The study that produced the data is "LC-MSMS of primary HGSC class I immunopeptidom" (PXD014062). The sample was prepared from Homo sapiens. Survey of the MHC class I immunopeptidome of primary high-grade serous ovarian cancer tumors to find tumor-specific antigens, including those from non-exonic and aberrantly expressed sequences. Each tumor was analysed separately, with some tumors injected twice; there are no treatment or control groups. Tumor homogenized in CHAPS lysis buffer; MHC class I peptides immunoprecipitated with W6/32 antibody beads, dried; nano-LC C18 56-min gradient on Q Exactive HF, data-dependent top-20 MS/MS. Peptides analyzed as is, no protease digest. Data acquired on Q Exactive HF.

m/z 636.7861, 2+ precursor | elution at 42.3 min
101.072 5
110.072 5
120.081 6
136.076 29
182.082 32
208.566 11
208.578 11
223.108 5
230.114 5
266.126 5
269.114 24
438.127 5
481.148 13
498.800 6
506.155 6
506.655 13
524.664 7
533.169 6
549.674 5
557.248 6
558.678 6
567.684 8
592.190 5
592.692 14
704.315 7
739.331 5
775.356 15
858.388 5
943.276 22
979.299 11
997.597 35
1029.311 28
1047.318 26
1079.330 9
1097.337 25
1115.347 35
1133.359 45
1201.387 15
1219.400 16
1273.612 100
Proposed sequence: YQHQFATQSY
Probability: 99%
Chemical formula: C58H77N15O18
Calculated monoisotopic mass: 1271.5571 Da
Matched intensity: 21%
Bond coverage: 5 of 9
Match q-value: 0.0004
Species: Homo sapiens
Measured neutral mass: 1271.558 Da
Order not shown by the fragments: Y1-Q4, T7-Q8
Marked peaks: 101.072 = immonium Q, 110.072 = immonium H, 120.081 = immonium F, 136.076 = immonium Y, 182.082 = y(1), 269.114 = y(2), 557.248 = b(4), 704.315 = b(5), 775.356 = b(6), 858.388 = b(7)-H2O